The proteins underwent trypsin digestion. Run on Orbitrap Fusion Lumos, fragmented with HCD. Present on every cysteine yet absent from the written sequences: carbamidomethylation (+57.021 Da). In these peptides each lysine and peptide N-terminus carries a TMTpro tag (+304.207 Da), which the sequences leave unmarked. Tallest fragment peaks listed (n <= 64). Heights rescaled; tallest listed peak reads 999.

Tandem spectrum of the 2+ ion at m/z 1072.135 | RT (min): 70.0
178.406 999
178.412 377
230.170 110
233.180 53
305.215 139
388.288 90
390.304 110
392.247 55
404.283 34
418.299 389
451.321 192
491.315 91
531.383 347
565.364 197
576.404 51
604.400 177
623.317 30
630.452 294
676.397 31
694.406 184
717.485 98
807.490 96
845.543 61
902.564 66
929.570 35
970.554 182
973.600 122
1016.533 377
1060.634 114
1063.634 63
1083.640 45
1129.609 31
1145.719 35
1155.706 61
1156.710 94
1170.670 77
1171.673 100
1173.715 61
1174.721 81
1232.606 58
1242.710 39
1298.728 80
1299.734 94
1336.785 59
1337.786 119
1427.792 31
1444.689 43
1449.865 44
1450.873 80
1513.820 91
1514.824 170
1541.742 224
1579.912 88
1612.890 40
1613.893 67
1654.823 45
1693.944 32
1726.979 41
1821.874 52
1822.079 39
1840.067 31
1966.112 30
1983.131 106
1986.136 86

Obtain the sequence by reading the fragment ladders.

The uncharged mass of the precursor at m/z 1072.135 (2+) is 2142.255 Da.

y ladder from the C-terminus, baseline water + proton = 19.018:
y1 451.321: +432.303 = K(+304.21)
y2 565.364: +114.043 = N
y3 694.406: +129.042 = E
y4 807.490: +113.084 = L/I
y5 970.554: +163.064 = Y
y6 1083.640: +113.086 = L/I
y7 1170.670: +87.030 = S
y? 1298.728: +128.058 = possibly Q, or A + G (order not shown)
y? 1513.820: +215.092 = possibly N + T, or Q + S (order not shown)
y? 1612.890: +99.070 = V
How far from the last y ion to MH+? 530.37 = a mass that would fit L/I + L/I, after taking off the terminal +304.21

Beginning at a proton (1.007), read the b ions from the N-terminus:
b1 418.299: +417.292 = L/I with the terminal +304.21
b2 531.383: +113.084 = L/I
b3 630.452: +99.069 = V
b4 717.485: +87.033 = S
b5 845.543: +128.058 = Q
b6 902.564: +57.021 = G
b7 973.600: +71.036 = A
b8 1060.634: +87.034 = S
b9 1173.715: +113.081 = L/I
b10 1336.785: +163.070 = Y
b11 1449.865: +113.080 = L/I
Taking water and the last b ion from MH+ leaves 675.39 = a gap, left open

The peptide assignment is LLVSQGASIYIENK, for which the calculated mass is 2142.255 Da. The mass differences alone cannot distinguish L from I.

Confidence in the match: 0.99
Ion assignments:
- cleaved tag, 305.215
- a1, 390.304
- b1, 418.299
- y1, 451.321
- b2, 531.383
- y2, 565.364
- b3, 630.452
- y3-H2O, 676.397
- y3, 694.406
- b4, 717.485
- y4, 807.490
- b5, 845.543
- b6, 902.564
- y5, 970.554
- b7, 973.600
- b8, 1060.634
- y6, 1083.640
- a9, 1145.719
- b9-H2O, 1155.706
- y7, 1170.670
- y7 13C, 1171.673
- b9, 1173.715
- b9 13C, 1174.721
- y9, 1298.728
- y9 13C, 1299.734
- b10, 1336.785
- b11, 1449.865
- y11, 1513.820
- y12, 1612.890
- y12 13C, 1613.893